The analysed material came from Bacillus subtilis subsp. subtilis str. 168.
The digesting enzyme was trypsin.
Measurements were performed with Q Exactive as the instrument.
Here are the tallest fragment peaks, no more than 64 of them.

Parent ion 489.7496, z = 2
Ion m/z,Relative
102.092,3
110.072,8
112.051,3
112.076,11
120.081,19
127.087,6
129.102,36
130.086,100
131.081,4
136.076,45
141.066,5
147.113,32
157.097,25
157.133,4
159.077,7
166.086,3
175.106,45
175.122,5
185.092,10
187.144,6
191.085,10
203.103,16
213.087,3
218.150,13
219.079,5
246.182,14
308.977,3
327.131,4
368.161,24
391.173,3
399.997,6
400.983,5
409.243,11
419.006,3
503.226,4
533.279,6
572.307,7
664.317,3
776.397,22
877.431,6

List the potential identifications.
TTGFYYVK
ID confidence: 0.99

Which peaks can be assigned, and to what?
120.081 imm. F; 129.102 y1-H2O; 130.086 y1-NH3; 131.081 internal TG-CO; 136.076 imm. Y; 141.066 internal TG-H2O; 147.113 y1; 159.077 internal TG; 175.106 a2; 185.092 b2-H2O; 203.103 b2; 246.182 y2; 327.131 internal YY; 368.161 internal GFY; 409.243 y3; 572.307 y4; 776.397 y6